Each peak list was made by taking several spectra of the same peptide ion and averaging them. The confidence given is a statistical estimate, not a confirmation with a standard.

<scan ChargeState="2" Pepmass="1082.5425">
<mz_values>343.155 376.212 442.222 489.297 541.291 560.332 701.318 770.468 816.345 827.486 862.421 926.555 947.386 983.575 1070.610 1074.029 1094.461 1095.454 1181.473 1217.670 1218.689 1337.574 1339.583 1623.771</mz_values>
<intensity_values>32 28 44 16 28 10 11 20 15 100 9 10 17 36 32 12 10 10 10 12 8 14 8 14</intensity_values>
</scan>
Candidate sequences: {"NLDVVC(+57.02)DMFSGVGPLAISAAK": "very strong"}
Mods: carbamidomethylation on C6; Calculated monoisotopic mass: 2163.0704 Da; Bonds covered: 14 of 20; Order not shown by the fragments: N1-D3, P14-L15, S18-K21
Fragment annotation: 343.155 = b3 | 376.212 = y4 | 442.222 = b4 | 489.297 = y5 | 541.291 = b5 | 560.332 = y6 | 701.318 = b6 | 770.468 = y8 | 816.345 = b7 | 827.486 = y9 | 926.555 = y10 | 947.386 = b8 | 983.575 = y11 | 1070.610 = y12 | 1074.029 = precursor-NH3^2 | 1094.461 = b9 | 1095.454 = b9 iso1 | 1181.473 = b10 | 1217.670 = y13 | 1218.689 = y13 iso1 | 1337.574 = b12 | 1623.771 = y16

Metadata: organism=Zea mays. Method used for fragmentation: CID.